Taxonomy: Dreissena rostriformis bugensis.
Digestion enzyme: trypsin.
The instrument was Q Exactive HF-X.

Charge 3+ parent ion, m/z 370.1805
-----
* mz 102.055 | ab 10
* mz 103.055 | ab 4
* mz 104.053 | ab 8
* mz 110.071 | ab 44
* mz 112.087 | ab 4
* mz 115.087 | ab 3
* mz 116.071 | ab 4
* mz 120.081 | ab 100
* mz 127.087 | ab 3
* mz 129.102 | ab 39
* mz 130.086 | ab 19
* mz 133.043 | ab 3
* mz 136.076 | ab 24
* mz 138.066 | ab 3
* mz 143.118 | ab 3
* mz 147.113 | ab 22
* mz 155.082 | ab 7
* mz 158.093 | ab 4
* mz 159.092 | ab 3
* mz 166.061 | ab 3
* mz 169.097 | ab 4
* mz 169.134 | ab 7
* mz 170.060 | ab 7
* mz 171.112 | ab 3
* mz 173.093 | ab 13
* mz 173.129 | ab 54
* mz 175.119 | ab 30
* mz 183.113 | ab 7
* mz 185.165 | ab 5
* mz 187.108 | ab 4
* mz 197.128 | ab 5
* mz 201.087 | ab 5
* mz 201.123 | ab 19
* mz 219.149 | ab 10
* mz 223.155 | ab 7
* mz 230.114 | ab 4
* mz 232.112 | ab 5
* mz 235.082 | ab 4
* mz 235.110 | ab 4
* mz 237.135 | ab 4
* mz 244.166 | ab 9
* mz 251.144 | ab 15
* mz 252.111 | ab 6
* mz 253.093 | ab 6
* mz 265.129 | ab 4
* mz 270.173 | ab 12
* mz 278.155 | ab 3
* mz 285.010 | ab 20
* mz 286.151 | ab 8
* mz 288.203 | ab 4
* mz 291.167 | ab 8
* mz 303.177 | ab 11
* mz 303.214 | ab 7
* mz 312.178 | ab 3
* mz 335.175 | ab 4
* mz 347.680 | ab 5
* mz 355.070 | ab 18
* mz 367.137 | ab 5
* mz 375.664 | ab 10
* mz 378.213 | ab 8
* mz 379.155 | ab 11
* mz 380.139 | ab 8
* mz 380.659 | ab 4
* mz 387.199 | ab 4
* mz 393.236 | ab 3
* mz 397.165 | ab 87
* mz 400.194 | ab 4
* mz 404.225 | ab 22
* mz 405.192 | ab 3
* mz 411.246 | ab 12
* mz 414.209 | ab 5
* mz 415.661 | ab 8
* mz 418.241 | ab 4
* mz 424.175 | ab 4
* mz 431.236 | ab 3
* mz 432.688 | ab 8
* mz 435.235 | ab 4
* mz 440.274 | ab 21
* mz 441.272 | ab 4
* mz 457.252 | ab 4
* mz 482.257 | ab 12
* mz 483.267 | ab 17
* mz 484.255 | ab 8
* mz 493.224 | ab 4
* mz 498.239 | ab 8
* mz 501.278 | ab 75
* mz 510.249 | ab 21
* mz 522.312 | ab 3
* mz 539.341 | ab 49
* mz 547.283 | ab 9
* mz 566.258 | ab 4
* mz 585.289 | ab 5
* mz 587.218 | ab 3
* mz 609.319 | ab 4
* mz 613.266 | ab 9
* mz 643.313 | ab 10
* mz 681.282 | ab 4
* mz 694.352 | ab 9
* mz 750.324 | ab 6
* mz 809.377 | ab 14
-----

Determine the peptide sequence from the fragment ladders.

The precursor at m/z 370.1805 with charge 3+ has a neutral mass of 1107.520 Da.

Reading from the C-terminal end, the y series starts at water plus a proton (19.018):
y1 147.113: +128.095 = K
y2 303.214: +156.101 = R
y3 418.241: +115.027 = D
y4 547.283: +129.042 = E
y5 694.352: +147.069 = F
y6 809.377: +115.025 = D
End of the y ladder to MH+: 299.15 = maybe L/I + W; order not shown

From these steps alone: <gap 299.15>DFEDRK.

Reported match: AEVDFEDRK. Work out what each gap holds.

299.15 = AEV (calculated 299.148)
Whole peptide: calculated 1107.520 Da, measured 1107.520.

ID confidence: 99%
What each peak is: 120.08 [imm F] | 129.10 [y1-H2O] | 147.11 [y1] | 130.09 [y1-NH3] | 809.38 [y6] | 173.09 [a2] | 102.06 [imm E] | 547.28 [y4] | 694.35 [y5] | 303.21 [y2] | 347.68 [y5²⁺] | 201.09 [b2] | 418.24 [y3] | 112.09 [imm R-NH3] | 405.19 [y6²⁺]